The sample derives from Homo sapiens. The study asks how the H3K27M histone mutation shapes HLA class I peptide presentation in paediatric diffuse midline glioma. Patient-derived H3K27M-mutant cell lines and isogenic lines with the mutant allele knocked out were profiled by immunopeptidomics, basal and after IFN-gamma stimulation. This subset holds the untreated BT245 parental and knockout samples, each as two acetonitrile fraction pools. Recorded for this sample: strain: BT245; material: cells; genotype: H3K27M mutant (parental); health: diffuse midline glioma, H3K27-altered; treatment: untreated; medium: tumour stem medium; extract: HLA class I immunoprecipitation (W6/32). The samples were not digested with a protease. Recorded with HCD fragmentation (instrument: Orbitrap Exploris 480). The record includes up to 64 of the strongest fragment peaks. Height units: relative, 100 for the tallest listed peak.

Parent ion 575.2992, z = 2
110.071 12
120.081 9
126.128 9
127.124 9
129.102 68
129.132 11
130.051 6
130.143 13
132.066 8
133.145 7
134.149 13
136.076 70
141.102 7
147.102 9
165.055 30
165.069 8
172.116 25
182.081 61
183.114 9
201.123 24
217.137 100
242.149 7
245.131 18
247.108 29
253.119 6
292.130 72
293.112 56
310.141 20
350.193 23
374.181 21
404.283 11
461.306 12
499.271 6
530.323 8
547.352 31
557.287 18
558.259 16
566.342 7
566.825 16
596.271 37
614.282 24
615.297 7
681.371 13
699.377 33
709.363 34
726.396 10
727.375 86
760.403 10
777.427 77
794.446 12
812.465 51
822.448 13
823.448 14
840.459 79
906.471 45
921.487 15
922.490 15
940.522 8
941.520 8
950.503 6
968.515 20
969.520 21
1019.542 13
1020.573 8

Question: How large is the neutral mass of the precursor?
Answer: 1148.584 Da, obtained as 2 × (m/z − 1.00728).

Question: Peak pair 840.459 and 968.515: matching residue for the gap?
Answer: Spacing 128.056 -> glutamine (Q), residue mass 128.059.

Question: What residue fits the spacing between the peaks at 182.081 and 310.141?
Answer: gap=128.060; residue=glutamine (Q); residue mass=128.059

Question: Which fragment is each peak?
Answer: y1 182.08, y2 310.14, y7 921.49, b5 614.28, b6 727.38, b7 840.46, b8 968.52, y2-H2O 292.13, y2-NH3 293.11, b6-H2O 709.36, b7-H2O 822.45, b8-H2O 950.50, a2 201.12, a6 699.38, a7 812.47, a8 940.52, Y immonium 136.08, y7 M+1 922.49, a8 M+1 941.52, b8 M+1 969.52

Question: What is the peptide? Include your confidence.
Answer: EVDRNLIQY [99%]

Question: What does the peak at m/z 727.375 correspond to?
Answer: m/z 727.375 is identified as b6, representing the first 6 residues (EVDRNL), charge 1+.

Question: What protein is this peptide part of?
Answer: FRAS1-related extracellular matrix protein 2 (FREM2, Q5SZK8), residues 1374 to 1382.

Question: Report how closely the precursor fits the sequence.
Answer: By calculation the m/z is 575.2986, which means an error of +1.1 ppm.